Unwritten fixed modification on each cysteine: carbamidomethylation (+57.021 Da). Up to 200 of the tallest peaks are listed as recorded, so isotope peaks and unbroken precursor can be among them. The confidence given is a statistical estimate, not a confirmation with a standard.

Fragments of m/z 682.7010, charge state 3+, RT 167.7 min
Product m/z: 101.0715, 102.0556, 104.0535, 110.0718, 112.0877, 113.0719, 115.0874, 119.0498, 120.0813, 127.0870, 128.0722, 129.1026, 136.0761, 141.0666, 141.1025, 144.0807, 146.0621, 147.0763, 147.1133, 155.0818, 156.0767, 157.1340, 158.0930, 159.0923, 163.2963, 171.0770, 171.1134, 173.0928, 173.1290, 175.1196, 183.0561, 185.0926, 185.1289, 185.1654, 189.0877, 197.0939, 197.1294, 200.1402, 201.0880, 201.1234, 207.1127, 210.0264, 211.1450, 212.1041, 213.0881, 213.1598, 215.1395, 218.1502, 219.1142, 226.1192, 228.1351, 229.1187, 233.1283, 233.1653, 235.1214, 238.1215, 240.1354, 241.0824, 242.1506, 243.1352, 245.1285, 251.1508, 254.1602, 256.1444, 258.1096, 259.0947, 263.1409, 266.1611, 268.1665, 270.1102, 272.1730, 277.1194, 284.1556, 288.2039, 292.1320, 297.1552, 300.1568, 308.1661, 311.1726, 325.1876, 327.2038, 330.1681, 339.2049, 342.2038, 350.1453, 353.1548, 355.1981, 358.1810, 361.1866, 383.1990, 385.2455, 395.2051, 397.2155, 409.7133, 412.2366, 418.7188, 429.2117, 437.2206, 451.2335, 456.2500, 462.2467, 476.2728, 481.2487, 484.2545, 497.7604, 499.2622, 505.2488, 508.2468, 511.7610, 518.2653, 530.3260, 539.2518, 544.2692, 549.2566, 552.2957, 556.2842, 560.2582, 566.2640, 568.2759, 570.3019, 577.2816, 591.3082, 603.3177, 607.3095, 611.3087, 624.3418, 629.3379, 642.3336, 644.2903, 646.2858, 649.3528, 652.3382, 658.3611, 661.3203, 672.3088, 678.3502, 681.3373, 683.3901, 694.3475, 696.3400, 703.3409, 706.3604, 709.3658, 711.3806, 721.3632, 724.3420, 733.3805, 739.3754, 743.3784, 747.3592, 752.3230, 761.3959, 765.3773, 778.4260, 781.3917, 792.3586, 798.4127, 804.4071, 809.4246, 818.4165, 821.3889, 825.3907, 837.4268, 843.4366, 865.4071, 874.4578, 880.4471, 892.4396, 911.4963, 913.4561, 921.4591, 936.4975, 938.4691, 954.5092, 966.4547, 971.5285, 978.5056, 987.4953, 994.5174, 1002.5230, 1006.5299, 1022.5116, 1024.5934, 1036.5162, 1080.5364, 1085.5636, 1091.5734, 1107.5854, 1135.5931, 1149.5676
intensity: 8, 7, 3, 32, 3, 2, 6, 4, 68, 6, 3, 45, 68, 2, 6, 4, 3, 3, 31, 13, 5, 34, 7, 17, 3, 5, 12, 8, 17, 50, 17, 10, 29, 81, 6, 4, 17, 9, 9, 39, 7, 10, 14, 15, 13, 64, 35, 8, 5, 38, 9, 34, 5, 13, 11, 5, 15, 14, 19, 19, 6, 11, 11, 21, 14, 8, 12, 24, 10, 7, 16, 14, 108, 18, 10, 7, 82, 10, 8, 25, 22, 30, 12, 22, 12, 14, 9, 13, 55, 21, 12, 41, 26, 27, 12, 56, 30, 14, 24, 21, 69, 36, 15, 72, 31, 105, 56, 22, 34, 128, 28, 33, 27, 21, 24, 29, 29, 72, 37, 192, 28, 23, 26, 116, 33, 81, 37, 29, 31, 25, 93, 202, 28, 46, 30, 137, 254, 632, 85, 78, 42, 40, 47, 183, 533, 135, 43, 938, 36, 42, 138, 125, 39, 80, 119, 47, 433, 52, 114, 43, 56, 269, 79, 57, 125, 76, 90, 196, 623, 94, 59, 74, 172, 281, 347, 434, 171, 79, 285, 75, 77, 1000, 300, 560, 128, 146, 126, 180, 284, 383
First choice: RPETPASPWLLDLASQHK (secure)
Modifications: none
Precursor mass error: +5.7 ppm
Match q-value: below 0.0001
Observed mass: 2045.081 Da
Order not shown by the fragments: R1-P2, P5-A6, D12-L13, Q16-H17
Annotation: 101.0715 imm Q, 102.0556 imm E, 110.0718 imm H, 112.0877 imm R-NH3, 129.1026 y1-H2O+, 147.1133 y1+, 157.1340 LA-CO internal, 159.0923 imm W, 185.0926 SP internal, 185.1289 LA internal, 201.1234 LD-CO internal, 229.1187 LD internal, 254.1602 b2+, 266.1611 y2-H2O+, 300.1568 DLA internal, 342.2038 LLD internal, 361.1866 b7-H2O++, 383.1990 b3+, 395.2051 y3-NH3+, 409.7133 b8-H2O++, 412.2366 y3+, 418.7188 b8++, 456.2500 y8++, 481.2487 y4-H2O+, 484.2545 b4+, 499.2622 y4+, 511.7610 b9++, 552.2957 y5-H2O+, 570.3019 y5+, 652.3382 b6+, 711.3806 a7+, 721.3632 b7-H2O+, 739.3754 b7+, 781.3917 y7-NH3+, 798.4127 y7+, 809.4246 b15-NH3++, 818.4165 b8-H2O+, 911.4963 y8+, 936.4975 y17-H2O++, 994.5174 a9+, 1022.5116 b9+, 1024.5934 y9+, 1135.5931 b10+

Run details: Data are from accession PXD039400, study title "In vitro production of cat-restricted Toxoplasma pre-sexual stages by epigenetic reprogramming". Species listed for the study: Homo sapiens and Toxoplasma gondii RH. Sample details: strain: RH AP2XII-1 mAID / AP2XI-2 mAID; material: infected human foreskin fibroblast cells; genotype: AP2XII-1 and AP2XI-2 conditional double knockdown (auxin-inducible degron); treatment: indole-3-acetic acid (AP2 depletion); time: 48 h; medium: DMEM with 10% fetal bovine serum. Protease used: trypsin. What were the spectra measured on? Q Exactive HF.